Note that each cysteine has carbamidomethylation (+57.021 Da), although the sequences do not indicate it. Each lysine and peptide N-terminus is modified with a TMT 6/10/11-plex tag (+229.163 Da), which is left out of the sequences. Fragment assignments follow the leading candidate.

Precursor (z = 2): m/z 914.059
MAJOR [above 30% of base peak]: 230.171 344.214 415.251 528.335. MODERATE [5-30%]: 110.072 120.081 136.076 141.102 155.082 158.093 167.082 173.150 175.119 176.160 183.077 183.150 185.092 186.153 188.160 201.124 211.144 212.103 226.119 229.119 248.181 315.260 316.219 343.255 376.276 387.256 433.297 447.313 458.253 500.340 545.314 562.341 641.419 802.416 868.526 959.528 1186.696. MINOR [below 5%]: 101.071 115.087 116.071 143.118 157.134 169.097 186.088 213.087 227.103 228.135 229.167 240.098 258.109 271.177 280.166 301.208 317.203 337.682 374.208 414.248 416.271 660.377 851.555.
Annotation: y1 at 175.119, y10 at 1186.696, b1 at 344.214, b2 at 415.251, b3 at 528.335, b4 at 641.419, b6 at 851.555, y1-NH3 at 158.093, y2-NH3 at 271.177, y8-NH3 at 959.528, a1 at 316.219, a2 at 387.256, a3 at 500.340, int(LP-CO) at 183.150, int(GQ) at 186.088, int(LP) at 211.144, int(LN) at 228.135, int(PLY) at 374.208, immonium Q at 101.071, immonium Y at 136.076, tag ion at 230.171
Ranked matches:
* NAILPLYLNGQILR (prob. 99%)
Molecular formula: C82[13C]4H144N21[15N]O21 | Calculated monoisotopic mass: 1826.0981 Da | Intensity explained: 61% | Cleavages seen: 6 of 13 | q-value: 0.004 | Protein match: F-ATPase gamma subunit (ATPase, R1DKU4) | Protein positions: 289-302 | Species: Emiliania huxleyi | Cleavage: one end was not made by the enzyme

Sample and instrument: The biological source of the sample is Emiliania huxleyi. Quantitative TMT proteomics of whole-cell Emiliania huxleyi proteome over a 24 hour light/dark cycle, and comparing calcifying C-cells with non-calcifying N-cells. The design samples time points across the diel cycle. Digestion of the proteins employed trypsin. Fragmentation was carried out by HCD, with Q Exactive HF as the instrument.